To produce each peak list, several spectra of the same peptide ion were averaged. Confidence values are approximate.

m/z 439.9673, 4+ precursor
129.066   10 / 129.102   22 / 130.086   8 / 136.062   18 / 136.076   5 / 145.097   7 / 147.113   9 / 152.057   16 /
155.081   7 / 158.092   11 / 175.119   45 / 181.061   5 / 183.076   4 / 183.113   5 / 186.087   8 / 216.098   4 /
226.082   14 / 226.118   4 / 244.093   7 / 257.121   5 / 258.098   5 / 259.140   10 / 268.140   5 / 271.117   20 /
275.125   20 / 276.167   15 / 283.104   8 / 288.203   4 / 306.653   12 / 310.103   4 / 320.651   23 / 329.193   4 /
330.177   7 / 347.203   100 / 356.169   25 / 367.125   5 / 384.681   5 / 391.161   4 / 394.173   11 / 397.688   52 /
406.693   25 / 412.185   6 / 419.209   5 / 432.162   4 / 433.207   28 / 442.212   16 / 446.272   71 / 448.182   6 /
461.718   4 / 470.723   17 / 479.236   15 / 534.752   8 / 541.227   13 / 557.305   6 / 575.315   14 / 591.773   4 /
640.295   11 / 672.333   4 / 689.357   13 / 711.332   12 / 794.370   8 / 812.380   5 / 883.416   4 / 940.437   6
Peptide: HHHEVATAGQNEVATR 0.99
PTMs: none; Formula: C72H113N27O25; Theoretical neutral mass: 1755.8401 Da; Share of listed intensity explained: 78%; Protein match: Glutamine synthetase (glnA, P0A9C5); Organism: Escherichia coli; Order not fixed by the main ion series: none
Fragment ions:
129.07,int AG
158.09,y1-NH3+
175.12,y1+
186.09,int GQ
216.10,int NE-CO
226.08,int NE-H2O
244.09,int NE
257.12,int AGQ
259.14,y2-NH3+
271.12,b4++
275.13,b2+
276.17,y2+
320.65,b5++
329.19,y3-H2O+
330.18,y3-NH3+
347.20,y3+
356.17,b6++
394.17,b3-H2O+
397.69,b7-H2O++
406.69,b7++
412.19,b3+
433.21,b8-H2O++
442.21,b8++
446.27,y4+
461.72,b9-H2O++
470.72,b9++
534.75,b10++
541.23,b4+
557.31,y5-H2O+
575.32,y5+
591.77,b11++
640.30,b5+
672.33,y6-NH3+
689.36,y6+
711.33,b6+
794.37,b7-H2O+
812.38,b7+
883.42,b8+
940.44,b9+

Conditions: Species of origin: Escherichia coli. Fragmentation technique: HCD.